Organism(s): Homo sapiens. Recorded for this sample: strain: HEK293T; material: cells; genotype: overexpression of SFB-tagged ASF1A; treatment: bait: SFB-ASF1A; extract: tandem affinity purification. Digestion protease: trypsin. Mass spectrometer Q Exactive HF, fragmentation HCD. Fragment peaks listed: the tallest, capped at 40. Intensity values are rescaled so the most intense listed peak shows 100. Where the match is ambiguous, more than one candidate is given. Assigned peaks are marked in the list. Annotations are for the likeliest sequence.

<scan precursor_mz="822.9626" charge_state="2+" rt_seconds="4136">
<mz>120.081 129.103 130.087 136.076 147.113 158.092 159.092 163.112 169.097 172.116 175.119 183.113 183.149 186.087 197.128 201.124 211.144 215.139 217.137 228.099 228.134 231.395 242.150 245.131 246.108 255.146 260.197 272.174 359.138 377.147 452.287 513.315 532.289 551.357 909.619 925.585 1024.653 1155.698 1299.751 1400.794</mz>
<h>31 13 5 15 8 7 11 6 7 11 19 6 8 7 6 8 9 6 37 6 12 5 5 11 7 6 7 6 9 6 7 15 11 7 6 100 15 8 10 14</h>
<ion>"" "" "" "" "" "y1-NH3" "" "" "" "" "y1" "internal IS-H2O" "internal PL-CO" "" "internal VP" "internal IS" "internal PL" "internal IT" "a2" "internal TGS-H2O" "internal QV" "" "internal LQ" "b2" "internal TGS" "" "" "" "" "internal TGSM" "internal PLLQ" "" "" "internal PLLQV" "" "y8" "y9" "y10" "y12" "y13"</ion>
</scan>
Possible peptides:
1. MITGSMVPLLQVISR - 90%
Modifications: none; Monoisotopic mass: 1643.9103 Da; Mass error: +0.2 ppm; Share of listed intensity explained: 64%; Bond coverage: 6 of 14; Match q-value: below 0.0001; Protein match: Ubiquitin-protein ligase E3C (UBE3C, Q15386); Protein positions: 470-484; Measured neutral mass: 1643.911 Da; Order taken from the database: M1-I2, G4-S5, P8-S14